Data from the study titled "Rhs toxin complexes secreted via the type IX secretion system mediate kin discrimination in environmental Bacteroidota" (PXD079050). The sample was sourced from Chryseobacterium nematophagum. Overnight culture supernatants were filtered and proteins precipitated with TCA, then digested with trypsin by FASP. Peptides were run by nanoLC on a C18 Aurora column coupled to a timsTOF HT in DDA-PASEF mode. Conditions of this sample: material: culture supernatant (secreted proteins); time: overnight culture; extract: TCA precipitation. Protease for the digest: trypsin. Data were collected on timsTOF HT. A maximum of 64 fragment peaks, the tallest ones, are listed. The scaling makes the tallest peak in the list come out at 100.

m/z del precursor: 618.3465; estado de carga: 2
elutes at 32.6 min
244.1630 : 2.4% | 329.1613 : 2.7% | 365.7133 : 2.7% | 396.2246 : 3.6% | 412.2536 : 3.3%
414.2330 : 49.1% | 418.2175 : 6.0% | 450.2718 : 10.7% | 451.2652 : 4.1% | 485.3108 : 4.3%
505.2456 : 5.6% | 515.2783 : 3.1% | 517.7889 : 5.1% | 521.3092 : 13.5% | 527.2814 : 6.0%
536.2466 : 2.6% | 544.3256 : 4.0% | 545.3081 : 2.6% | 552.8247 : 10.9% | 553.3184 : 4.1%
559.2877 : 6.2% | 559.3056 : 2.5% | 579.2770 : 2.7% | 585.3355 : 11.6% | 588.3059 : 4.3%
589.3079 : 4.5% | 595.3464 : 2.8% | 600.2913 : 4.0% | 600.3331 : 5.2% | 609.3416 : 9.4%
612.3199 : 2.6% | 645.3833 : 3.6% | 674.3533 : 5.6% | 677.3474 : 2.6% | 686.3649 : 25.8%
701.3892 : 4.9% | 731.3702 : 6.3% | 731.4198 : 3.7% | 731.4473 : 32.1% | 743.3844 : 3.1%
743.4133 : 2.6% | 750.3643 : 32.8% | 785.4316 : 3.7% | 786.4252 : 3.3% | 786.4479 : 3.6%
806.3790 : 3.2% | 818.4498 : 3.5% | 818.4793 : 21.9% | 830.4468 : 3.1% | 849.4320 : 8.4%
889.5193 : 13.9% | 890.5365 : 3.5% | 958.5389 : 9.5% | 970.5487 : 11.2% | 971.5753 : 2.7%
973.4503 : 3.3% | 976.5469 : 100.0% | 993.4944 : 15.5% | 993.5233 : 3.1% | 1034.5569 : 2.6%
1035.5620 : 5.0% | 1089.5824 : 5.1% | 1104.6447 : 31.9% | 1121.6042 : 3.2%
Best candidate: MKSASPIAFGVK
How sure: confident
Formula: C56H94N14O15S
Calculated monoisotopic mass: 1234.6744 Da
Precursor error: +3.3 ppm
Explained intensity: 47%
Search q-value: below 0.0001
Residues whose order the peaks leave open: P6-I7, F9-V11
Fragment matches: 329.1613: b3-H2O, 418.2175: b4, 450.2718: y4, 505.2456: b5, 521.3092: y5, 552.8247: y11^2+, 609.3416: precursor-H2O^2+, 731.4473: y7, 786.4252: b8, 818.4793: y8, 889.5193: y9, 958.5389: y10-H2O, 976.5469: y10, 1089.5824: b11, 1104.6447: y11